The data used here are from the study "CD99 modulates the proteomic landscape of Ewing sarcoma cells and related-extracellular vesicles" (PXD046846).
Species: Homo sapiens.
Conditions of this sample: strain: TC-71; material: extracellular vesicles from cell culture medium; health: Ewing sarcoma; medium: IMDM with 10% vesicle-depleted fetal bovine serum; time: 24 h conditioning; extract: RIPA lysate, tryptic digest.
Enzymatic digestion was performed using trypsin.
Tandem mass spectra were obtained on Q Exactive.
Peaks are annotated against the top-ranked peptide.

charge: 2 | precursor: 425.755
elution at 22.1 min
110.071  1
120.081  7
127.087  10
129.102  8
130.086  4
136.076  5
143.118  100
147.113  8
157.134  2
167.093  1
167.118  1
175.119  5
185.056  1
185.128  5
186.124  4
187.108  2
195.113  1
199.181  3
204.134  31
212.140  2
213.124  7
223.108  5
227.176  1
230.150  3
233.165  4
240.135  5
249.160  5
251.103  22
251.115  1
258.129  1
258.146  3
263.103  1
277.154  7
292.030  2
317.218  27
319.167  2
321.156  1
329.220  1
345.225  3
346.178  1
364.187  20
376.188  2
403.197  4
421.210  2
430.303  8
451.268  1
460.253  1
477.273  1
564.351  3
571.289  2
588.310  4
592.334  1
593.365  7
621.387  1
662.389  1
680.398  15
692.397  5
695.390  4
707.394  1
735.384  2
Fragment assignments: y1 147.113, y2 204.134, y3 317.218, y4 430.303, y5 593.365, y6 680.398, b2 258.146, b3 421.210, y1-H2O 129.102, y1-NH3 130.086, y2-H2O 186.124, y2-NH3 187.108, y6-H2O 662.389, b2-H2O 240.135, b3-H2O 403.197, a1 143.118, a2 230.150, internal-II-CO 199.181, internal-SY-CO 223.108, internal-II 227.176, internal-YI-CO 249.160, internal-SY 251.103, internal-YI 277.154, internal-SYI-H2O 346.178, internal-SYI 364.187, internal-SYII 477.273, imm(Y) 136.076
Match: (cam)-ISYIIGK (confidence 0.45) / (cam)-LSYIIGK (confidence 0.45)
The I/L forms fit the peaks equally well.
Neutral mass: 849.495 Da